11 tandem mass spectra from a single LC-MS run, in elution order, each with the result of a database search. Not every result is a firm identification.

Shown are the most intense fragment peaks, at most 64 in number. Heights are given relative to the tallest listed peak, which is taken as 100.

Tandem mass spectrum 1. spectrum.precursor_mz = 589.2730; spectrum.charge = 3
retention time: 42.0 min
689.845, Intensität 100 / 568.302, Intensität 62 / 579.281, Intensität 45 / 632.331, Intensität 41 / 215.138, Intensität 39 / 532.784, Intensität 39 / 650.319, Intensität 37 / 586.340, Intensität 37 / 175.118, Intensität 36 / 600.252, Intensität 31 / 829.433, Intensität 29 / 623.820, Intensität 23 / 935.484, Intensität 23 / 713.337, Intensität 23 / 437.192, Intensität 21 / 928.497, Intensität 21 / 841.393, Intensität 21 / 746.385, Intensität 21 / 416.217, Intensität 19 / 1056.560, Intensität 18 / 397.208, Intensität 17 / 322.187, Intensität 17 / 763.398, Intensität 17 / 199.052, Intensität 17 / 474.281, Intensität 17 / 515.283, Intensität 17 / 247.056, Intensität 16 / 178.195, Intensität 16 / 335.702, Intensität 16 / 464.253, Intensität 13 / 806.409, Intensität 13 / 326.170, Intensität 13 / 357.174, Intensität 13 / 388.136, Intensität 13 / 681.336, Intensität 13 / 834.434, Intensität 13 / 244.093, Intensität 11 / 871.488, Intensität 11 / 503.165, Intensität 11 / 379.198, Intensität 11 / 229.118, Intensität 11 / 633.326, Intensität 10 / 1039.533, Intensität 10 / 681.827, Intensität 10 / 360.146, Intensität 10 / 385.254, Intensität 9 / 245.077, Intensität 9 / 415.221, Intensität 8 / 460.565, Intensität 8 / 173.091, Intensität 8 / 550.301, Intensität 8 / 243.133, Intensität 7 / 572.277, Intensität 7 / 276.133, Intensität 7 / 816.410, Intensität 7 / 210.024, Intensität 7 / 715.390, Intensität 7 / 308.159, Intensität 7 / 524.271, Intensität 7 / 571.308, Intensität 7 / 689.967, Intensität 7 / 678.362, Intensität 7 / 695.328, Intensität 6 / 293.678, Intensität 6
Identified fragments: 175.118 -> y1, 385.254 -> y3, 335.702 -> y5^2, 464.253 -> y7^2, 532.784 -> y8^2, 568.302 -> y9^2, 632.331 -> y10^2, 689.845 -> y11^2, 746.385 -> y12^2, 388.136 -> b3, 503.165 -> b4, 524.271 -> y8-NH3^2, 623.820 -> y10-NH3^2, 681.336 -> y11-NH3^2, 247.056 -> a2, 357.174 -> internal-IDQ
Best match: C(+39.99)MIDQAHQEERPIR
Match confidence: likely
Measured neutral mass: 1764.797 Da

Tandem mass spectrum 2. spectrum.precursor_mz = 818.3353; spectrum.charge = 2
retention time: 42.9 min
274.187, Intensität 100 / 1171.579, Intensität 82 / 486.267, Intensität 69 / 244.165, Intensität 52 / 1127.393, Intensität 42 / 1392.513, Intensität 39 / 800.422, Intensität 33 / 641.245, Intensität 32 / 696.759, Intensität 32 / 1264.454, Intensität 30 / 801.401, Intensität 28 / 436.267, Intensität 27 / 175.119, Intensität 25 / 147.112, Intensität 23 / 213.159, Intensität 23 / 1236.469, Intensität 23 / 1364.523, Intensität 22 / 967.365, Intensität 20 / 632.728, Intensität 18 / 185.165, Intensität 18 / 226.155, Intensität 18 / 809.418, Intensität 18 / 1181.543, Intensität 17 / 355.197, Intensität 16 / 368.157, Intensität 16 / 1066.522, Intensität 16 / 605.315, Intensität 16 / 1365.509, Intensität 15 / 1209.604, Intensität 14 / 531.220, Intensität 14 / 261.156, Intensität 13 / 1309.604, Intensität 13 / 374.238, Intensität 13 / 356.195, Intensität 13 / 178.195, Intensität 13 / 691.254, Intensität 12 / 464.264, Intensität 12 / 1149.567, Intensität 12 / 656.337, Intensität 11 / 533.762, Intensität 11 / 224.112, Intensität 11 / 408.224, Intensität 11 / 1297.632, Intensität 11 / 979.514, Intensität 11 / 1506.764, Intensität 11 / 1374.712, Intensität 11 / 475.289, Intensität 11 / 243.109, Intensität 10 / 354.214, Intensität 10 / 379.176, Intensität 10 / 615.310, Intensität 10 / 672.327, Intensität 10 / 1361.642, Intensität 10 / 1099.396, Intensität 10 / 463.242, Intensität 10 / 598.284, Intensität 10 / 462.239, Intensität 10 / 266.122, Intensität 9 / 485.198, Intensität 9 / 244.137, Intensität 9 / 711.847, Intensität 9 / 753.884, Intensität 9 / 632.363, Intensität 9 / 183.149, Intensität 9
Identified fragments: 147.112 -> y1, 244.165 -> y2, 691.254 -> b5, 967.365 -> b7, 1127.393 -> b8, 1264.454 -> b9, 632.728 -> b9^2, 1392.513 -> b10, 696.759 -> b10^2, 226.155 -> y2-H2O, 354.214 -> y3-H2O, 355.197 -> y3-NH3, 1099.396 -> a8, 1364.523 -> a10
Best match: C(+39.99)DRFEFEC(+57.02)HQPK
Match confidence: likely
Measured neutral mass: 1634.656 Da

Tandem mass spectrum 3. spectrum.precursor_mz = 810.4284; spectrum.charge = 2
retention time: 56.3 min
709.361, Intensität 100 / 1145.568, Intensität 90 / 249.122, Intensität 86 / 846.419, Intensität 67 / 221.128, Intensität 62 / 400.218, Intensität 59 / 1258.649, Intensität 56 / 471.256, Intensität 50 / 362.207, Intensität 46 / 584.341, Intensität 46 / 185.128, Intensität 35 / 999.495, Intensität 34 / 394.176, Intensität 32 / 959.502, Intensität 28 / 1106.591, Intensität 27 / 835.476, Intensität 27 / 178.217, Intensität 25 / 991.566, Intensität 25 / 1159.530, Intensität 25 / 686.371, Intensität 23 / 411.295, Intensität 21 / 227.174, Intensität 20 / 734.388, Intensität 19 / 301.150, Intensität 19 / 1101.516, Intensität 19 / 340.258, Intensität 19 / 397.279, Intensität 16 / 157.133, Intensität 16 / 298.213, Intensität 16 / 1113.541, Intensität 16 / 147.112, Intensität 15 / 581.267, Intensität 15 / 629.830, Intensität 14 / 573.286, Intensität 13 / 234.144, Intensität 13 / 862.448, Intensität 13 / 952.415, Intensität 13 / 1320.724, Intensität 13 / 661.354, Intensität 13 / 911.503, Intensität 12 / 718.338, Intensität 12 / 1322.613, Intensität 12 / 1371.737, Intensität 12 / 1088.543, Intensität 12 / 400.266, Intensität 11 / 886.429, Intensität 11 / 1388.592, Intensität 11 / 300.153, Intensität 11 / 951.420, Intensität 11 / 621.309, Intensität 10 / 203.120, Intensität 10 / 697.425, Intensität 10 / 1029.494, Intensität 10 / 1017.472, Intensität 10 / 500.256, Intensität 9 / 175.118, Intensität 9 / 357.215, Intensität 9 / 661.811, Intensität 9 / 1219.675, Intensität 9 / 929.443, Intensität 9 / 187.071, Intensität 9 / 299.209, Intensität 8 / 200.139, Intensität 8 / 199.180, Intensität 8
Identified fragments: 147.112 -> y1, 400.266 -> y3, 709.361 -> y6, 846.419 -> y7, 959.502 -> y8, 1088.543 -> y9, 1145.568 -> y10, 573.286 -> y10^2, 1258.649 -> y11, 629.830 -> y11^2, 1371.737 -> y12, 686.371 -> y12^2, 249.122 -> b2, 362.207 -> b3, 661.354 -> b6, 911.503 -> b8, 221.128 -> a2, 187.071 -> internal-GE, 199.180 -> internal-II-CO, 227.174 -> internal-II, 300.153 -> internal-IGE
Best match: TFIIGELHPD(-18.01)DRPK
Match confidence: toss-up
Competing matches: TFIIGELHPDD(-18.01)RPK (toss-up)
Source protein: Cytochrome b5 (CYB5A, P00167) | Protein positions: 78-91 | Measured neutral mass: 1618.842 Da

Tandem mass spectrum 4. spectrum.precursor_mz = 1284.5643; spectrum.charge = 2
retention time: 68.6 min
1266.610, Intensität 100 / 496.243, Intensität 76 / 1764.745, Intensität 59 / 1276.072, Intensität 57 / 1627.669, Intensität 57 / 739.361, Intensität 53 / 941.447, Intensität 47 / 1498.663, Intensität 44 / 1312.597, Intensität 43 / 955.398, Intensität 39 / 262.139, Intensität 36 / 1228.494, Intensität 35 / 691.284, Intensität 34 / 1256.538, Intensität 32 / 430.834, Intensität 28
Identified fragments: 262.139 -> y2, 496.243 -> y4, 739.361 -> y7, 1312.597 -> y12, 1498.663 -> y14, 1764.745 -> y16, 691.284 -> b5, 1256.538 -> b10
Best match: WFDNQIHEADTTENQSGVSFDK
Match confidence: very likely
PTMs: none | Molecular formula: C111H158N30O41 | Calculated monoisotopic mass: 2567.1201 Da | Source protein: Sodium/potassium-transporting ATPase subunit alpha-1 (ATP1A1, P05023) | Protein positions: 392-413 | Measured neutral mass: 2567.114 Da | Cleavage: one end was not made by the enzyme

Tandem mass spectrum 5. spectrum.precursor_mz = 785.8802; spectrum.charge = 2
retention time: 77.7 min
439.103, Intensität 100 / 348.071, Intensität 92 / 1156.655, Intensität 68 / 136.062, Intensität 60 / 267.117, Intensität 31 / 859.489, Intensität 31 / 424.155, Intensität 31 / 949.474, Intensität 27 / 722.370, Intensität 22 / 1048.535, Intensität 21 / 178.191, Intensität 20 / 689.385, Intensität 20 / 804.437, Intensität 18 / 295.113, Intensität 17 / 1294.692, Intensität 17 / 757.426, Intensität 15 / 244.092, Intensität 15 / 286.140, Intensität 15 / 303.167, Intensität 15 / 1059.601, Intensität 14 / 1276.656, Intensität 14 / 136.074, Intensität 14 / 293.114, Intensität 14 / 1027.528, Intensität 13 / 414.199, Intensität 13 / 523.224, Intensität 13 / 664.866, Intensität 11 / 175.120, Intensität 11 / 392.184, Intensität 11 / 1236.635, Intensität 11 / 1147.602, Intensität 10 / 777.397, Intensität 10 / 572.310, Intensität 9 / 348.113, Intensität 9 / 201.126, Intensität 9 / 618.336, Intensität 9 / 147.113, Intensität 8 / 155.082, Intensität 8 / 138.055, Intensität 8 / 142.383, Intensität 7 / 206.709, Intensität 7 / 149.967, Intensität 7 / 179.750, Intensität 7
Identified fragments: 175.120 -> y1, 949.474 -> y8, 1048.535 -> y9, 1147.602 -> y10, 1276.656 -> y11, 295.113 -> b2, 424.155 -> b3, 523.224 -> b4, 267.117 -> a2, 392.184 -> internal-YEV, 136.074 -> immonium Y
Best match: MYEVVYQIGT(-18.01)ETR
Match confidence: long shot
Competing matches: MYEVVYQIGTET(-18.01)R (long shot); MYEVVYQIGTE(-18.01)TR (long shot)
Measured neutral mass: 1569.746 Da

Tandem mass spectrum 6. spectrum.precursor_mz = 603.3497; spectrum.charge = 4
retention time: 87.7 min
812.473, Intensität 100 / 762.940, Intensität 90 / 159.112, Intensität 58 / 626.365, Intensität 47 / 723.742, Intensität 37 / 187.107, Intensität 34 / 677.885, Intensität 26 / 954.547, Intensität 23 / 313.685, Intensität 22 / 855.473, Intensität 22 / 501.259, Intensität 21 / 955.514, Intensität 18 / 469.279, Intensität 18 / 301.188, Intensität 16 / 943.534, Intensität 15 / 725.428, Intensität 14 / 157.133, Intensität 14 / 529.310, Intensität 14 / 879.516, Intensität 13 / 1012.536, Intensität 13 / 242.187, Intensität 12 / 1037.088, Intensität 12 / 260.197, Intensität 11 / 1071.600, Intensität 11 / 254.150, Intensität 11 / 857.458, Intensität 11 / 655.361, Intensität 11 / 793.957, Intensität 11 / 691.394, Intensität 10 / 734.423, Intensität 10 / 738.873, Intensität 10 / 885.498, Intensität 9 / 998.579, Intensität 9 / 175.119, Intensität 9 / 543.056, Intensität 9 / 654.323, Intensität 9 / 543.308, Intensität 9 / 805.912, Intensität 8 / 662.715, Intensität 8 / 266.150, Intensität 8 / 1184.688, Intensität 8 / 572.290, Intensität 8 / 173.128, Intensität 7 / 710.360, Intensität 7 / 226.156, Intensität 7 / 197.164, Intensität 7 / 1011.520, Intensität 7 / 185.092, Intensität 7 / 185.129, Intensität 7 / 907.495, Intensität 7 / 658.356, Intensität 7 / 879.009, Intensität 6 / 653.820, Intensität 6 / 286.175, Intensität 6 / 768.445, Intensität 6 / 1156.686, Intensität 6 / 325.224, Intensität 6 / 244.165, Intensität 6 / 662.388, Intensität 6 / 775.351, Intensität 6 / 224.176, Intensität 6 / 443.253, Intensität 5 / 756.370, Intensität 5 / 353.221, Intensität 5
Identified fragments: nothing assigned
Best match: unidentified
Measured neutral mass: 2409.370 Da

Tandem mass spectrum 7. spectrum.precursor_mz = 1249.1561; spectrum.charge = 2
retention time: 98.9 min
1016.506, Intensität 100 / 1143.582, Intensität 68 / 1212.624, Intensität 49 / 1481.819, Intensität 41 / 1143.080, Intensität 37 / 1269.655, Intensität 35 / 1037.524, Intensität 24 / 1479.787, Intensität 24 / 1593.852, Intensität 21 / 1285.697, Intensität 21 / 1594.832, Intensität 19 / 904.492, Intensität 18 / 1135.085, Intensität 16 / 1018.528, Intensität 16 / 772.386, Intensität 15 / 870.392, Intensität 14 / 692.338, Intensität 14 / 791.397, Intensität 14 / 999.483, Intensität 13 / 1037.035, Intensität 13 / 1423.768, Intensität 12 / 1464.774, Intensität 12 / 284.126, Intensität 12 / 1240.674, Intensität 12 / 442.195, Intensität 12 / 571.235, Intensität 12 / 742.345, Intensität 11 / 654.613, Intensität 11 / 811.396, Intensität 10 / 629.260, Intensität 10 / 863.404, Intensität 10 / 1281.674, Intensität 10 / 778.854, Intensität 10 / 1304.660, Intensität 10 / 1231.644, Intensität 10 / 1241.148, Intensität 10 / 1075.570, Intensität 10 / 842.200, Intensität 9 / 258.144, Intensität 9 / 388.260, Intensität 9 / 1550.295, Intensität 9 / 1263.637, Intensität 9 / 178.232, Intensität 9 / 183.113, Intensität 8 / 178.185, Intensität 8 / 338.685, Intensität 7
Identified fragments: 388.260 -> y3, 772.386 -> y7, 1016.506 -> y9, 1212.624 -> y11, 1479.787 -> y14, 1593.852 -> y15, 1143.080 -> y21^2, 791.397 -> b7, 904.492 -> b8, 1018.528 -> b9, 1075.570 -> b10, 1285.697 -> b12, 1481.819 -> b14, 258.144 -> y2-NH3, 999.483 -> y9-NH3, 1464.774 -> b14-NH3, 442.195 -> internal-PSQE, 629.260 -> internal-PFTN(-17.03)GE, 692.338 -> internal-PSQEHL, 1143.582 -> y21^2 M+1
Best match: VIPSQEHLNGPLPVPFTN(-17.03)GEIQK
Match confidence: long shot
Measured neutral mass: 2496.298 Da

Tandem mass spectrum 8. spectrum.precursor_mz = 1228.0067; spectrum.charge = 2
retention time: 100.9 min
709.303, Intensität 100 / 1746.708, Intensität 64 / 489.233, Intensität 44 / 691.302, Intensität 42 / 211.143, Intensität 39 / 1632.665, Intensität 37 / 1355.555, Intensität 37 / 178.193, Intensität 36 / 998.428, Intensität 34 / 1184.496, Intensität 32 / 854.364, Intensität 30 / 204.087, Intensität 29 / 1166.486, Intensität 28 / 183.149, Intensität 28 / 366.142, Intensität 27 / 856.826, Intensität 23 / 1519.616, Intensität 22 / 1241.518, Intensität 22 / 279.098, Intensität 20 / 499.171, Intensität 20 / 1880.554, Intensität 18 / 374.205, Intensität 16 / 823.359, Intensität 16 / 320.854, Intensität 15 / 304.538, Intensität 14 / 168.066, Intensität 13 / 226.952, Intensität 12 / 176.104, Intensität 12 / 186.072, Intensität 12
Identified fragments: 709.303 -> y6, 691.302 -> b6, 854.364 -> b7, 1184.496 -> b10, 1241.518 -> b11, 1355.555 -> b12, 1632.665 -> b14, 1746.708 -> b15, 1166.486 -> b10-H2O, 183.149 -> internal-PL-CO, 211.143 -> internal-PL, 279.098 -> internal-DY, 374.205 -> internal-PLY, 489.233 -> internal-PLYD
Best match: LLD(-18.01)DHDYGSWGNYNNPLYDDS
Match confidence: long shot
Competing matches: LLDD(-18.01)HDYGSWGNYNNPLYDDS (long shot); LLDDHD(-18.01)YGSWGNYNNPLYDDS (long shot)
Measured neutral mass: 2453.999 Da

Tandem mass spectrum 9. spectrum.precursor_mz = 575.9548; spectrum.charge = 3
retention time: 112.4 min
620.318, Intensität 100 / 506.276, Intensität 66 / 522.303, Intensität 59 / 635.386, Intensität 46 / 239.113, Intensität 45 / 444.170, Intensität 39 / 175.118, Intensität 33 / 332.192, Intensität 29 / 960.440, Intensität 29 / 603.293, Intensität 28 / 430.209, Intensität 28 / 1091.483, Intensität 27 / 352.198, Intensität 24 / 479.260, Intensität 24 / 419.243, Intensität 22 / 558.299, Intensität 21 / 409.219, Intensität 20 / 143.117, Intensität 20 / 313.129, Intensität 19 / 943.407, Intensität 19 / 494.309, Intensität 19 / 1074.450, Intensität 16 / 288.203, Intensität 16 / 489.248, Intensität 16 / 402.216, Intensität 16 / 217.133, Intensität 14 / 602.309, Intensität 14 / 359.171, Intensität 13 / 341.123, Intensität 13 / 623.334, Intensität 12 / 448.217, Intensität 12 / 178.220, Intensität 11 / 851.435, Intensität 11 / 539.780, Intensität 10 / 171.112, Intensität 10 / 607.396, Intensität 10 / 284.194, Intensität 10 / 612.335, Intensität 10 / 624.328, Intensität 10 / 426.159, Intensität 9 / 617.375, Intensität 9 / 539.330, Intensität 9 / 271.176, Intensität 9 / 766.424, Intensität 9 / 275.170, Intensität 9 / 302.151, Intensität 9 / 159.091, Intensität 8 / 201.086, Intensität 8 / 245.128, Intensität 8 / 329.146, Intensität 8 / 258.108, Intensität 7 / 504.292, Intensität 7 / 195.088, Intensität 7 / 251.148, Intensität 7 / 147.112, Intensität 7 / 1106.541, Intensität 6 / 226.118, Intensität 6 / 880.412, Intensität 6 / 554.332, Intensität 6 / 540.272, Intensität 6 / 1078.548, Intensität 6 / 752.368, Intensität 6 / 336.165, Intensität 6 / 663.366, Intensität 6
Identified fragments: 175.118 -> y1, 288.203 -> y2, 419.243 -> y3, 506.276 -> y4, 620.318 -> y5, 960.440 -> y8, 1091.483 -> y9, 239.113 -> b2, 352.198 -> b3, 409.219 -> b4, 522.303 -> b5, 635.386 -> b6, 766.424 -> b7, 1106.541 -> b10, 271.176 -> y2-NH3, 402.216 -> y3-NH3, 489.248 -> y4-NH3, 245.128 -> y4-NH3^2, 602.309 -> y5-H2O, 603.293 -> y5-NH3, 302.151 -> y5-NH3^2, 943.407 -> y8-NH3, 1074.450 -> y9-NH3, 504.292 -> b5-H2O, 617.375 -> b6-H2O, 494.309 -> a5, 607.396 -> a6, 1078.548 -> a10, 143.117 -> internal-LG-CO, 171.112 -> internal-LG, 341.123 -> internal-D(-18.01)GW, 159.091 -> immonium W
Best match: THLGLIMD(-18.01)GWNSMIR
Match confidence: very likely
PTMs: dehydration on D8 | Molecular formula: C76H120N22O20S2 | Calculated monoisotopic mass: 1724.8491 Da | Source protein: Phosphatidylinositol-3-phosphatase SAC1 (SACM1L, Q9NTJ5) | Protein positions: 466-480 | Measured neutral mass: 1724.843 Da

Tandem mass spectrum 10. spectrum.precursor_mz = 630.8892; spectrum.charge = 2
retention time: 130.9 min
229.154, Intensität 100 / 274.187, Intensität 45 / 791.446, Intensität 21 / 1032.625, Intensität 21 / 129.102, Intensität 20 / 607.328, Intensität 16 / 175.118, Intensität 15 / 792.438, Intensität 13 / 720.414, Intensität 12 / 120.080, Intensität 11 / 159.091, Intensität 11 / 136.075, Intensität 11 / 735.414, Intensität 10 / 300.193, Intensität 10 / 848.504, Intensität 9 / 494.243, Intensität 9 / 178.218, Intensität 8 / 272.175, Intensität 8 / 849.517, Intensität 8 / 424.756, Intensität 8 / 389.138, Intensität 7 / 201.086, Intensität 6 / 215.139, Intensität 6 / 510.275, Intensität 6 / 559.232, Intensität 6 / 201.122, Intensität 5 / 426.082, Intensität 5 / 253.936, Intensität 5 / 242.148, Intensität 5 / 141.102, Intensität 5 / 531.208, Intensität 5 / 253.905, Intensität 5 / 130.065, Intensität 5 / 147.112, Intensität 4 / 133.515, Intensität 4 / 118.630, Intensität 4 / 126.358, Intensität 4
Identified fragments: 229.154 -> y2, 300.193 -> y3, 735.414 -> b7, 848.504 -> b8, 424.756 -> b8^2, 1032.625 -> b10, 494.243 -> internal-PPPMA, 510.275 -> internal-PPMAI, 607.328 -> internal-PPPMAI
Best match: KIPPPMAIIAPL
Match confidence: likely
Measured neutral mass: 1259.764 Da

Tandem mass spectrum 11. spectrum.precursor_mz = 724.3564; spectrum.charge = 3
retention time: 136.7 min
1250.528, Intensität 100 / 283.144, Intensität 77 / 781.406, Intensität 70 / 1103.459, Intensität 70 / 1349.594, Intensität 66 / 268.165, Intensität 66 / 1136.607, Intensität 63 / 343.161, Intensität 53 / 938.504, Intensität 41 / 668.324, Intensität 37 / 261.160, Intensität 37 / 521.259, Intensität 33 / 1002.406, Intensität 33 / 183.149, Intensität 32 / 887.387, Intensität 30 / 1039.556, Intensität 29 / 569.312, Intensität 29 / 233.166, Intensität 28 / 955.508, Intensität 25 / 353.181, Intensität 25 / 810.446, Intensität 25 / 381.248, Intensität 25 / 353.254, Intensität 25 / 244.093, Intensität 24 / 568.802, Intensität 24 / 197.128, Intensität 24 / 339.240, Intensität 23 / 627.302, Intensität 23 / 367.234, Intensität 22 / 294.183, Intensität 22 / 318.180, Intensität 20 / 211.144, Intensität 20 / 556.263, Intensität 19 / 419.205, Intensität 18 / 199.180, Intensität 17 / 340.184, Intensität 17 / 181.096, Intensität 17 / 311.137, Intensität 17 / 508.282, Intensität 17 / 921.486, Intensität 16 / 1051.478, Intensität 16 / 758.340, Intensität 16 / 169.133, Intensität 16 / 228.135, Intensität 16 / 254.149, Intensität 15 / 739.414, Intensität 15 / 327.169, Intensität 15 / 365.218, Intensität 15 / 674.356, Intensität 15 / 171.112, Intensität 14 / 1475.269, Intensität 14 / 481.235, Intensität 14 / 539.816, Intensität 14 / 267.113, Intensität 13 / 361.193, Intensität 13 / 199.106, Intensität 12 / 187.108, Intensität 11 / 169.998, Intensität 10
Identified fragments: 419.205 -> y3, 556.263 -> y4, 627.302 -> y5, 758.340 -> y6, 887.387 -> y7, 1002.406 -> y8, 1103.459 -> y9, 1250.528 -> y10, 1349.594 -> y11, 268.165 -> b3, 381.248 -> b4, 353.254 -> a4, 343.161 -> internal-VQD
Best match: GPLLVQDVVFTDEMAHFD(-18.01)R
Match confidence: very likely
PTMs: dehydration on D18 | Molecular formula: C98H147N25O29S | Calculated monoisotopic mass: 2170.0517 Da | Measured neutral mass: 2170.047 Da

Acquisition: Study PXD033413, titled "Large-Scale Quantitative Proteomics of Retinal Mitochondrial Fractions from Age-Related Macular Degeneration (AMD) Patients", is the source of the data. Sampled organism(s): Homo sapiens. Conditions of this sample: material: retinal pigment epithelium, organelle-enriched fraction; clinical group: early AMD (Minnesota Grading System stage 2). The digestion used trypsin. Note that the instrument was Orbitrap Fusion Lumos.